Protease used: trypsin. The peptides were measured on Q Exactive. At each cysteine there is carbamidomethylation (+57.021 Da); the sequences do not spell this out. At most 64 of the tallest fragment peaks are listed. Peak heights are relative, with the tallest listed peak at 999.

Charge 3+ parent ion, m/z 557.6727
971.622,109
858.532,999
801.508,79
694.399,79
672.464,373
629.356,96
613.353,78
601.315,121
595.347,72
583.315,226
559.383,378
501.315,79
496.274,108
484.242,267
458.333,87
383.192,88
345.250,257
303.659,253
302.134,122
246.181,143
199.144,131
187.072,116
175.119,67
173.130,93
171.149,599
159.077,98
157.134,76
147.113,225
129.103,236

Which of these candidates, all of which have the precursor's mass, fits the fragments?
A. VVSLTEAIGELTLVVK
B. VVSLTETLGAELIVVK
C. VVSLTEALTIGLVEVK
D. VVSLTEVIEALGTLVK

Option: A; peptide: VVSLTEAIGELTLVVK. b and y ions with a match: 12 for A, 7 for B, 6 for C and 4 for D.

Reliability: very high
Fragment annotation:
| m/z | ion |
|---|---|
| 858.532 | y8 |
| 171.149 | a2 |
| 559.383 | y5 |
| 672.464 | y6 |
| 345.250 | y3 |
| 129.103 | y1-H2O |
| 147.113 | y1 |
| 246.181 | y2 |
| 199.144 | b2 |
| 302.134 | int. TEA |
| 187.072 | int. GE |
| 971.622 | y9 |
| 159.077 | int. GE-CO |
| 629.356 | b6 |
| 173.130 | y3++ |
| 458.333 | y4 |
| 801.508 | y7 |